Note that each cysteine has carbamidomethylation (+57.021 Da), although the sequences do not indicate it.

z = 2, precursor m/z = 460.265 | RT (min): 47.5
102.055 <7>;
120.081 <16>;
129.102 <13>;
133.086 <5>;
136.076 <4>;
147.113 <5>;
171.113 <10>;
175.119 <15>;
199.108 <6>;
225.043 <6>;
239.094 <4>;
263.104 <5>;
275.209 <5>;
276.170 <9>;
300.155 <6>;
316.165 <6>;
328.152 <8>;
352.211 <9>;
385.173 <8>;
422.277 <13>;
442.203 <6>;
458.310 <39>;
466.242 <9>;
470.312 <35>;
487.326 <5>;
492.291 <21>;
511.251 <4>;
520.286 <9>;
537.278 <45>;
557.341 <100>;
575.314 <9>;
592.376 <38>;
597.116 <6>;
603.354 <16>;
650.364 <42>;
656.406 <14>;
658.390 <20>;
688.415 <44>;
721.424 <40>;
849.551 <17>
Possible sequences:
1. [Formyl]-GIEGLFKK, 0.85
Share of listed intensity explained: 27%; Backbone bonds with an ion: 6 of 7; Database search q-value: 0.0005; Protein match: Dihydrolipoyl dehydrogenase (CHLRE_18g749847v5, A8J1T4); Precursor neutral mass: 918.515 Da; Order not fixed by the main ion series: G1-I2
Annotated peaks:
102.055 <7> (imm(E));
120.081 <16> (imm(F));
129.102 <13> (y1-H2O);
133.086 <5> (unassigned);
136.076 <4> (unassigned);
147.113 <5> (y1);
171.113 <10> (a2);
175.119 <15> (unassigned);
199.108 <6> (b2);
225.043 <6> (unassigned);
239.094 <4> (unassigned);
263.104 <5> (unassigned);
275.209 <5> (y2);
276.170 <9> (unassigned);
300.155 <6> (a3);
316.165 <6> (unassigned);
328.152 <8> (b3);
352.211 <9> (y6-H2O^2+);
385.173 <8> (b4);
422.277 <13> (y3);
442.203 <6> (unassigned);
458.310 <39> (unassigned);
466.242 <9> (unassigned);
470.312 <35> (unassigned);
487.326 <5> (unassigned);
492.291 <21> (unassigned);
511.251 <4> (unassigned);
520.286 <9> (unassigned);
537.278 <45> (unassigned);
557.341 <100> (unassigned);
575.314 <9> (unassigned);
592.376 <38> (y5);
597.116 <6> (unassigned);
603.354 <16> (unassigned);
650.364 <42> (unassigned);
656.406 <14> (unassigned);
658.390 <20> (unassigned);
688.415 <44> (unassigned);
721.424 <40> (y6);
849.551 <17> (unassigned)

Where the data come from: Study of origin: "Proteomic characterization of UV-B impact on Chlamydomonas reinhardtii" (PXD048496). This sample is of Chlamydomonas reinhardtii origin. Experimental condition: material: cells, membrane-enriched pellet; treatment: UV-B; time: 16 h; medium: High Salt Medium. The digest was prepared with trypsin. Spectra were acquired on Q Exactive HF.